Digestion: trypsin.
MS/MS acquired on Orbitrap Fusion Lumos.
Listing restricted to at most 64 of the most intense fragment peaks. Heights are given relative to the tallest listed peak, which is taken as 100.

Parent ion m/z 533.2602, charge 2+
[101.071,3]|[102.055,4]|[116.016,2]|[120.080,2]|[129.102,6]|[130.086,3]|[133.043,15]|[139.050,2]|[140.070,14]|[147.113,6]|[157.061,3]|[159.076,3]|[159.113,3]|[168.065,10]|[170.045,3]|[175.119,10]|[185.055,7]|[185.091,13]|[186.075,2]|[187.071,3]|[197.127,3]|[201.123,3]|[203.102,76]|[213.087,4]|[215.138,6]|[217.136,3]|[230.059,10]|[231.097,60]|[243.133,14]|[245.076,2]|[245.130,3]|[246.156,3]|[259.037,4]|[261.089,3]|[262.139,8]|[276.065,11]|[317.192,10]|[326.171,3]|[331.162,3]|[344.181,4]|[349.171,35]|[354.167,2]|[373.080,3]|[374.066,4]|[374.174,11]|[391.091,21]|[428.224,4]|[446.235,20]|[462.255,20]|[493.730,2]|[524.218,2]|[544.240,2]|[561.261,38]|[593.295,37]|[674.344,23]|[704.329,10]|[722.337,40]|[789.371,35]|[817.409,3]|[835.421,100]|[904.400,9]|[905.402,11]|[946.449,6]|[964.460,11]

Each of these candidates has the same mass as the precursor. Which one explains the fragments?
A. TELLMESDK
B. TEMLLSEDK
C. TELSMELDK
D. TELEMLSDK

Option: D; peptide: TELEMLSDK. Ion types: b and y; matched: 8 for A, 5 for B, 7 for C and 10 for D.

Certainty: almost certain
Annotation:
835.421,y7+
203.102,a2+
231.097,b2+
722.337,y6+
593.295,y5+
349.171,y3+
462.255,y4+
243.133,internal EL
374.174,internal LEM
964.460,y8+
704.329,y6-H2O+
262.139,y2+
147.113,y1+
215.138,internal EL-CO
946.449,y8-H2O+
129.102,y1-H2O+
102.055,immonium E
213.087,b2-H2O+
344.181,b3+
261.089,internal EM
201.123,internal LS
130.086,y1-NH3+
817.409,y7-H2O+
217.136,internal ML-CO
245.130,internal ML
326.171,b3-H2O+
331.162,y3-H2O+